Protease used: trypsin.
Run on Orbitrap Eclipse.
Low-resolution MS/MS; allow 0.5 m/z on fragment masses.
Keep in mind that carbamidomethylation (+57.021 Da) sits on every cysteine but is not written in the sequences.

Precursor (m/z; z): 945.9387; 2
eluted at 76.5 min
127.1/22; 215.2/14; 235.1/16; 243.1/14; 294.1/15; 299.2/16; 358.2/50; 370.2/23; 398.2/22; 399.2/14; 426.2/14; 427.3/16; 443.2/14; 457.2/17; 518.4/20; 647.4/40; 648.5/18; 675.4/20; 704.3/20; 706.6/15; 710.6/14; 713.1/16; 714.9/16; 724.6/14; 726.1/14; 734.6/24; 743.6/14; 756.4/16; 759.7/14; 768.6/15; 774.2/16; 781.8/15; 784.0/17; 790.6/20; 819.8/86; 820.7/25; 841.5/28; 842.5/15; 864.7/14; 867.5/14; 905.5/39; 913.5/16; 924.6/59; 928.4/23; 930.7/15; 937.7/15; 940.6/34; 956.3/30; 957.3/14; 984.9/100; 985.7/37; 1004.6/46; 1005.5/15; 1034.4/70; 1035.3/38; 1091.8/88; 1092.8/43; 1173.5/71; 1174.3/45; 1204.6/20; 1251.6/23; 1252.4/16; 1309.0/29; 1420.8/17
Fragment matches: 294.1 = y2, 457.2 = y3, 675.4 = y5, 790.6 = y6, 905.5 = y7, 1004.6 = y8, 1204.6 = y10, 1420.8 = y12, 243.1 = b2, 358.2 = b3, 774.2 = b7, 756.4 = b7-H2O, 215.2 = a2, 443.2 = a4, 1005.5 = y8 isotope
Shortlist:
1) LEDLSESIVN[+0.9840]DFAYM[+15.9949]K (0.90)
Mods: deamidation on N10 and oxidation on M15; Formula: C83H127N17O31S; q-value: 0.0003; Neutral mass: 1889.863 Da; Residues whose order the peaks leave open: L1-E2, S5-E6, F12-A13, M15-K16